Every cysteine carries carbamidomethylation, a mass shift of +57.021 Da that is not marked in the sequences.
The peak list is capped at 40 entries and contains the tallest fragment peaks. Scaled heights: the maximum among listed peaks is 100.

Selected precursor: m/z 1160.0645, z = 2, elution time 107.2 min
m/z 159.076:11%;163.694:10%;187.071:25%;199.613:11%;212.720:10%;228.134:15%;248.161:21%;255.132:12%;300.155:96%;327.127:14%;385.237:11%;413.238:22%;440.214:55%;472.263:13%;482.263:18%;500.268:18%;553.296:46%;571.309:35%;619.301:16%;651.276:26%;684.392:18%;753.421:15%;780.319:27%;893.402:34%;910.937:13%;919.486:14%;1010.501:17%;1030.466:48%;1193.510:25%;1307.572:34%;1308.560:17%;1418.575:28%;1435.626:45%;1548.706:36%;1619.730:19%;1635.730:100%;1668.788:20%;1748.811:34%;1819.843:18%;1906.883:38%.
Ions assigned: 159.076 a2+; 187.071 b2+; 248.161 y2+; 300.155 b3+; 413.238 b4+; 482.263 b5-H2O+; 500.268 b5+; 553.296 b6-H2O+; 571.309 b6+; 651.276 y5+; 684.392 b7+; 753.421 b8-H2O+; 780.319 y6+; 893.402 y7+; 1010.501 y17++; 1030.466 y8+; 1193.510 y9+; 1307.572 y10+; 1435.626 y11+; 1548.706 y12+; 1635.730 y13+; 1748.811 y14+; 1819.843 y15+; 1906.883 y16+
ID: DALLSALSIQNYHLECNETK
Confidence: 99%
Not ruled out: none found
Modified residues: only the fixed ones
Elemental formula: C99H159N27O35S
Share of listed intensity explained: 74%
Cleavages seen: 15 of 19
Protein match: Spectrin beta chain, non-erythrocytic 1 (SPTBN1, Q01082)
Location: 949-968
Precursor neutral mass: 2318.114 Da
Stretches of unproven order: D1-A2, C16-E18, T19-K20

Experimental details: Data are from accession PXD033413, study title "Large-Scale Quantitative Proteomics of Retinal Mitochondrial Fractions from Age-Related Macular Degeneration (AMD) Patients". The sample derives from Homo sapiens. Sample conditions: material: retinal pigment epithelium, organelle-enriched fraction; clinical group: early AMD (Minnesota Grading System stage 2). The digesting enzyme was trypsin. Acquired on Orbitrap Fusion Lumos.